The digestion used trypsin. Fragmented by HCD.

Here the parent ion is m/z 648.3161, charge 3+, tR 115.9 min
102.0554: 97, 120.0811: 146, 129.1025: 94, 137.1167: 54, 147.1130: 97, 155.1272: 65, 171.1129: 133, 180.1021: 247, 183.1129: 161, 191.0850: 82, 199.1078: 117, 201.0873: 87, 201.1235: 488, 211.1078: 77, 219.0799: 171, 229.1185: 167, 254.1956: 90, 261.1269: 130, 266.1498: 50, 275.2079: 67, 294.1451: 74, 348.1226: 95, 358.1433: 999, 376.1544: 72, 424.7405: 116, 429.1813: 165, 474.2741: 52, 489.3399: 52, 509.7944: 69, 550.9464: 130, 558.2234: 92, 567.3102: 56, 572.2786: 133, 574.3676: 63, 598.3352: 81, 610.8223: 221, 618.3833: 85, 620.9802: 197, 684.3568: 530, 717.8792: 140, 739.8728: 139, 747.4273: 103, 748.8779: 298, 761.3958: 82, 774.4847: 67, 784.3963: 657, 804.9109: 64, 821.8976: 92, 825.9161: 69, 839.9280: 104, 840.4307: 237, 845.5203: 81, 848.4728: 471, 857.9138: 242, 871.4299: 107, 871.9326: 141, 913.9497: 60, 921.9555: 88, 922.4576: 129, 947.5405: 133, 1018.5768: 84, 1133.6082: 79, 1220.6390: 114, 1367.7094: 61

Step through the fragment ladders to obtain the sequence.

The precursor at m/z 648.3161, charge 3+, has a neutral mass of 1941.926 Da.

y series from the C-terminal end, starting value H2O + H+ (19.018):
y1 147.1130: +128.0952 = K
y2 275.2079: +128.0949 = K
y4 489.3399: +214.1320 = a mass that would fit L/I + T
y5 618.3833: +129.0434 = E
y6 747.4273: +129.0440 = E
y7 848.4728: +101.0455 = T
y8 947.5405: +99.0677 = V
y9 1018.5768: +71.0363 = A
y10 1133.6082: +115.0314 = D
y11 1220.6390: +87.0308 = S
y12 1367.7094: +147.0704 = F
From the last y ion to the intact peptide (MH+): 575.22 = a stretch that the mass alone does not identify

The b ions, taken from the N-terminus, build up from a proton (1.007):
b2 229.1185: +228.1112 = a mass that would fit D + L/I, or E + V, or M + P
b3 376.1544: +147.0359 = M(+15.99)

b 376.1544 plus y 1367.7094 differs from the neutral mass plus two protons by 200.08 = a mass that would fit A + E

From these steps alone: {228.1112}M[+15.9949]{200.08}FSDAVTEE{214.1320}KK.

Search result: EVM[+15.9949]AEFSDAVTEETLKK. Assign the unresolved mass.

228.1112 = EV (calculated 228.111)
200.08 = AE (calculated 200.080)
214.1320 = TL (calculated 214.132)
Its calculated mass is 1941.924 Da, and the precursor gives 1941.926.

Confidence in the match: confident, 99%
Peak identities: 102.0554: a1+, 120.0811: imm. F, 129.1025: y1-H2O+, 147.1130: y1+, 171.1129: AV internal, 191.0850: M[+15.9949]A-CO internal, 201.0873: AE internal, 201.1235: a2+, 211.1078: b2-H2O+, 219.0799: M[+15.9949]A internal, 229.1185: b2+, 275.2079: y2+, 348.1226: M[+15.9949]AE internal, 358.1433: b3-H2O+, 376.1544: b3+, 424.7405: y7++, 429.1813: b4-H2O+, 474.2741: y8++, 489.3399: y4+, 509.7944: y9++, 558.2234: b5-H2O+, 567.3102: y10++, 572.2786: y15+++, 610.8223: y11++, 618.3833: y5+, 684.3568: y12++, 739.8728: y13-H2O++, 747.4273: y6+, 748.8779: y13++, 784.3963: y14++, 825.9161: y15-CH4SO++, 848.4728: y7+, 857.9138: y15++, 947.5405: y8+, 1018.5768: y9+, 1133.6082: y10+, 1220.6390: y11+, 1367.7094: y12+